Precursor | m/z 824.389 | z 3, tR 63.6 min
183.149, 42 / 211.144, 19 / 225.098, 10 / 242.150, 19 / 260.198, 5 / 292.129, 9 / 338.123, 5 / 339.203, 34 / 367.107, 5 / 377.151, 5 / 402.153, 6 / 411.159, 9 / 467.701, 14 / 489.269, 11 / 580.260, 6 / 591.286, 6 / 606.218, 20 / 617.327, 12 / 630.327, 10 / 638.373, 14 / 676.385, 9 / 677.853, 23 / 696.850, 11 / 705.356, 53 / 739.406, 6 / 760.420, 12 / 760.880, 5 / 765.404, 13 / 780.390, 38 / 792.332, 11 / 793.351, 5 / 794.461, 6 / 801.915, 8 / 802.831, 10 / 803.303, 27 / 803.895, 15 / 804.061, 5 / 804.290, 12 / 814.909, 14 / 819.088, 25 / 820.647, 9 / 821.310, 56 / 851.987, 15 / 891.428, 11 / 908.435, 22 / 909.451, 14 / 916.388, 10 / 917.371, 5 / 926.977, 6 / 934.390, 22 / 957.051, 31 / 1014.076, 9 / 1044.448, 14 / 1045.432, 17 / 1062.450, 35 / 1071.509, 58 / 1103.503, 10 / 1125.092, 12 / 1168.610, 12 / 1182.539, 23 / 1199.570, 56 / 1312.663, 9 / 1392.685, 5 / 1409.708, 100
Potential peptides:
1) M(+15.99)TQNDSQLQPIQYQYQDNIK - firm, 99%
Modified residues: oxidation on M1 | Elemental formula: C105H163N29O38S | Calculated mass: 2470.1435 Da | Bonds covered: 13 of 19 | Protein: Chromosome-associated kinesin KIF4A (KIF4A, O95239) | Residues: 543-562 | Order not fixed by the main ion series: M1-Q3, N4-D5, S6-Q7, D17-N18, I19-K20
Peak labels: 183.149 -> int(PI-CO), 211.144 -> int(PI), 242.150 -> int(QL), 260.198 -> y2, 292.129 -> int(QY), 339.203 -> int(LQP), 377.151 -> b3, 489.269 -> y4, 591.286 -> y9-H2O(2+), 606.218 -> b5, 617.327 -> y5, 630.327 -> int(PIQYQ), 696.850 -> y11-NH3(2+), 705.356 -> y11(2+), 760.880 -> y12-NH3(2+), 780.390 -> y6, 803.303 -> b7-H2O, 804.290 -> b7-NH3, 821.310 -> b7, 891.428 -> y7-NH3, 908.435 -> y7, 916.388 -> b8-H2O, 917.371 -> b8-NH3, 934.390 -> b8, 1044.448 -> b9-H2O, 1045.432 -> b9-NH3, 1062.450 -> b9, 1071.509 -> y8, 1182.539 -> y9-NH3, 1199.570 -> y9, 1312.663 -> y10, 1392.685 -> y11-NH3, 1409.708 -> y11

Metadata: Derived from Homo sapiens. Experimental condition: strain: U2OS; treatment: hydroxyurea; time: 2 h; extract: His10-SUMO-2 conjugate purification (denaturing). Proteins were cut into peptides with trypsin. The method of fragmentation was HCD.